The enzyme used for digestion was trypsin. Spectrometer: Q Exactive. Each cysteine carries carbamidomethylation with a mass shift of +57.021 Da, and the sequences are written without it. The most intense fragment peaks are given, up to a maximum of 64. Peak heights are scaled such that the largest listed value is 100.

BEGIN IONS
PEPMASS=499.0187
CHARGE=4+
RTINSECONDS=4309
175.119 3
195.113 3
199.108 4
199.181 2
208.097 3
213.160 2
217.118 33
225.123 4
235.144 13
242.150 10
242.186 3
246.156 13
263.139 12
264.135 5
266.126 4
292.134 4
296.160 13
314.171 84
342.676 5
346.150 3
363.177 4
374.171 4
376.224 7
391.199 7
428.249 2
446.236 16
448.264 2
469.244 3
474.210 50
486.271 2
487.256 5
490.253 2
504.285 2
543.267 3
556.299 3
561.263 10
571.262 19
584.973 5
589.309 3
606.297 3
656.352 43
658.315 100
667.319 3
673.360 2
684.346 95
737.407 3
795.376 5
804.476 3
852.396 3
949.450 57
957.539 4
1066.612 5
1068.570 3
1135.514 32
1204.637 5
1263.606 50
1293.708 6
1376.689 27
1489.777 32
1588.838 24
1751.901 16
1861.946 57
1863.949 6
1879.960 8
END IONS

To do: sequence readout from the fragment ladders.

The 4+ precursor ion, m/z 499.0187, has neutral mass 1992.046 Da.

y series, reading in from the C-terminus, initial value water plus a proton (19.018):
y1 175.119: +156.101 = R
y2 246.156: +71.037 = A
y4 446.236: +200.080 = possibly A + E
y5 561.263: +115.027 = D
y6 658.315: +97.052 = P
y7 795.376: +137.061 = H
y8 852.396: +57.020 = G
y9 949.450: +97.054 = P
y ion 1135.514: +186.064 = possibly W, or A + D, or E + G
y ion 1263.606: +128.092 = K
y ion 1376.689: +113.083 = L/I
y ion 1489.777: +113.088 = L/I
y ion 1588.838: +99.061 = V
y ion 1751.901: +163.063 = Y
y ion 1879.960: +128.059 = Q
How far from the last y ion to MH+? 113.09 = L/I

For the b series, read from the N-terminus and start from a proton (1.007):
b2 242.150: +241.143 = possibly L/I + Q
b4 504.285: +262.135 = possibly V + Y

Partial sequence: LQYVLLK{186.064}PGHPD{200.080}AR. Any L could be I.

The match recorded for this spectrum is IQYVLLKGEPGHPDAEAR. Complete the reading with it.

Gap 186.064 -> GE (186.064)
Gap 200.080 -> AE (200.080)
Peptide mass: 1992.043 Da (calculated).

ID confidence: very strong, 99%
Identified fragments:
658.315 y6
1861.946 y17-H2O
949.450 y9
1263.606 y12
1135.514 y11
1489.777 y14
1376.689 y13
1588.838 y15
1751.901 y16
446.236 y4
246.156 y2
235.144 int(YV-CO)
263.139 int(YV)
561.263 y5
242.150 b2
1879.960 y17
391.199 int(QYV)
376.224 int(YVL)
487.256 b4-NH3
795.376 y7
225.123 b2-NH3
852.396 y8
175.119 y1
242.186 int(LK)
486.271 b4-H2O
428.249 int(LKGE)
213.160 int(VL)
504.285 b4